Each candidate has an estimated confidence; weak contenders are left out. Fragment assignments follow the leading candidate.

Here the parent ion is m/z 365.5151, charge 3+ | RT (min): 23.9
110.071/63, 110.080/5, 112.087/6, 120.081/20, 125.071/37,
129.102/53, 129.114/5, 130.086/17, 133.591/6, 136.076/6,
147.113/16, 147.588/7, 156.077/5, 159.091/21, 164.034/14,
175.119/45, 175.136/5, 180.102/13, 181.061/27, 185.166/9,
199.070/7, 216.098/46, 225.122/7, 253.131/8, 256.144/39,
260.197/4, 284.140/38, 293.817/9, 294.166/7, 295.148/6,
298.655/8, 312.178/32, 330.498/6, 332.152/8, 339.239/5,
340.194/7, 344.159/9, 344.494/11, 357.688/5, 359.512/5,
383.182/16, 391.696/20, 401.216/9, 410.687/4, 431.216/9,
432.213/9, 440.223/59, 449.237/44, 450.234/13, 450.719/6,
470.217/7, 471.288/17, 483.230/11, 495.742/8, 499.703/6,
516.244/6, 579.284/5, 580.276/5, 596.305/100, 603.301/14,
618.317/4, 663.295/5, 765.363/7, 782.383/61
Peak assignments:
* 175.119 = y1+ +R
* 312.178 = y2+ +H
* 449.237 = y3+ +H
* 225.122 = y3++
* 596.305 = y4+ +F
* 298.655 = y4++
* 782.383 = y5+ +W
* 391.696 = y5++
* 440.223 = y6++ +P
* 293.817 = y6+++
* 216.098 = b2+ +SQ
* 294.166 = y2-H2O+
* 295.148 = y2-NH3+
* 432.213 = y3-NH3+
* 579.284 = y4-NH3+
* 765.363 = y5-NH3+
* 495.742 = y7-NH3++
* 199.070 = b2-NH3+
* 359.512 = precursor-H2O+++
* 256.144 = internal PW-CO
* 284.140 = internal PW
* 110.071 = immonium H
* 112.087 = immonium R-NH3
* 120.081 = immonium F
* 129.114 = immonium R
* 159.091 = immonium W
Putative peptide: SQPWFHHR
Confidence: firm, 99%
Calculated monoisotopic mass: 1093.5206 Da; Intensity explained: 62%; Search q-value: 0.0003; Protein: Growth factor receptor-bound protein 14 (Grb14, O88900); Location: 434-441; Protein's organism: Rattus norvegicus

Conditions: Taxonomy: Rattus norvegicus. Sample conditions: strain: BXH6 recombinant inbred; material: liver; genotype: wild type. Proteolysis was carried out with trypsin. Fragmentation was carried out by HCD, with Orbitrap Exploris 480 as the instrument.